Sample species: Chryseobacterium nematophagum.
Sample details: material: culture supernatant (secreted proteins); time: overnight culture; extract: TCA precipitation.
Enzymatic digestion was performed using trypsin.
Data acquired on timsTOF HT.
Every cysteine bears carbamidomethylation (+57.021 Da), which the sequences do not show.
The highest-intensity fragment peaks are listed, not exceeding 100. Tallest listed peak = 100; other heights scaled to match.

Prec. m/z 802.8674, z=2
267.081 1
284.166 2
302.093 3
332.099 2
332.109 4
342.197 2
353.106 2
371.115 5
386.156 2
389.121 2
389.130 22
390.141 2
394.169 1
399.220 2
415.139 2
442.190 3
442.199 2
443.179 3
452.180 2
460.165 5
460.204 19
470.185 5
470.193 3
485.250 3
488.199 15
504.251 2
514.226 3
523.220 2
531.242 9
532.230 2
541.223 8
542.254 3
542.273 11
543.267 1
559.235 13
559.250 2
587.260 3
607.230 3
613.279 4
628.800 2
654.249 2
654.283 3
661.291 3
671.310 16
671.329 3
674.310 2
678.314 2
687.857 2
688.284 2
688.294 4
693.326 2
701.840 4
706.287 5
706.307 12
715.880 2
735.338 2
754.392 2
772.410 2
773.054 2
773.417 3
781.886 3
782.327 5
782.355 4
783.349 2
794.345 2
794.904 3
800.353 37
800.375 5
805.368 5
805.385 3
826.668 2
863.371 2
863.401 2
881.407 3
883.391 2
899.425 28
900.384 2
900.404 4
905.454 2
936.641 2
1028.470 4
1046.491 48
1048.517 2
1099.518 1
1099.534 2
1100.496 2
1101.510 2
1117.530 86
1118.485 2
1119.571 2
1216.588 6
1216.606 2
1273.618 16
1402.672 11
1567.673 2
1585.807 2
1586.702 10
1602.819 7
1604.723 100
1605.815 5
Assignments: [(485.250, "y4"), (542.273, "y5 +G"), (671.310, "y6 +Q[Deamidated]"), (800.353, "y7 +E"), (899.425, "y8 +V"), (1046.491, "y9 +F"), (1117.530, "y10 +A"), (1216.588, "y11 +V"), (1273.618, "y12 +G"), (1402.672, "y13 +E"), (701.840, "y13^2+"), (332.109, "b3 +SDE"), (389.130, "b4 +G"), (488.199, "b5 +V"), (559.235, "b6 +A"), (706.307, "b7 +F"), (805.368, "b8 +V"), (654.283, "y6-NH3"), (782.355, "y7-H2O"), (881.407, "y8-H2O"), (1028.470, "y9-H2O"), (1099.518, "y10-H2O"), (1100.496, "y10-NH3"), (628.800, "y12-NH3^2+"), (693.326, "y13-NH3^2+"), (371.115, "b4-H2O"), (470.185, "b5-H2O"), (541.223, "b6-H2O"), (688.294, "b7-H2O"), (460.204, "a5"), (531.242, "a6"), (678.314, "a7"), (794.345, "prec-NH3^2+"), (1604.723, "prec")]
Best match: SDEGVAFVEQ[Deamidated]GSNHK (98%)
Modified residues: deamidation on Q10; Molecular formula: C67H101N19O27; Theoretical neutral mass: 1603.7114 Da; Intensity explained: 75%; Cleavages seen: 10 of 14; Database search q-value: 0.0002; Source protein: DUF4843 domain-containing protein (D1632_03605, A0A3M7LHJ0); Protein positions: 37-51; Organism: Chryseobacterium nematophagum; Stretches of unproven order: S1-D2, S12-K15